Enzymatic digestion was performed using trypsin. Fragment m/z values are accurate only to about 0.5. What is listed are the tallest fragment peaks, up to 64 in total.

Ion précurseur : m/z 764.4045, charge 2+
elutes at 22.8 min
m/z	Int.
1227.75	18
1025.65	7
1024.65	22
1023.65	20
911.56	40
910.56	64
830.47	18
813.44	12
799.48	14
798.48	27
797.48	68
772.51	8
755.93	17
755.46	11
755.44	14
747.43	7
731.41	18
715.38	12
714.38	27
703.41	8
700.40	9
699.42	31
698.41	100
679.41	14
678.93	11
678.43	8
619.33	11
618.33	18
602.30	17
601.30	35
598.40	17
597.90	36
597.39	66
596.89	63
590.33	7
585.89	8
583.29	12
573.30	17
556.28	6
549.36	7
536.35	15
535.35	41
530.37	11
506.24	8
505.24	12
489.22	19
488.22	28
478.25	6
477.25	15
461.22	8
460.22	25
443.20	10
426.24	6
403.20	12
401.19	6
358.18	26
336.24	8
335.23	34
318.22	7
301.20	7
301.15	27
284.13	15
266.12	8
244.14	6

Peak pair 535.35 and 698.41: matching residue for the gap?
Between the peaks lies a gap of 163.06, matching tyrosine (Y), for which the residue mass is 163.06.

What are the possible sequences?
{"NGEGFLLVYSITSK": "99%"}

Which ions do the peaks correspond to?
335.23 is y3, 535.35 is y5, 698.41 is y6, 797.48 is y7, 910.56 is y8, 1023.65 is y9, 585.89 is y10²⁺, 1227.75 is y11, 678.93 is y12²⁺, 301.15 is b3, 358.18 is b4, 505.24 is b5, 618.33 is b6, 731.41 is b7, 830.47 is b8, 318.22 is y3-NH3, 284.13 is b3-NH3, 488.22 is b5-NH3, 601.30 is b6-NH3, 714.38 is b7-NH3, 813.44 is b8-NH3, 477.25 is a5, 590.33 is a6, 703.41 is a7, 755.44 is prec-H2O²⁺, 536.35 is y5 M+1, 602.30 is b6-NH3 M+1, 699.42 is y6 M+1, 715.38 is b7-NH3 M+1, 798.48 is y7 M+1, 911.56 is y8 M+1

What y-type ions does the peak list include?
y3, y5, y6, y7, y8, y9, y10, y11 and y12.

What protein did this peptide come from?
Ras-like protein 2 (RAS2, P01120), residues 81 to 94.

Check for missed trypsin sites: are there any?
Missed cleavages: none.

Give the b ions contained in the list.
b3, b4, b5, b6, b7 and b8.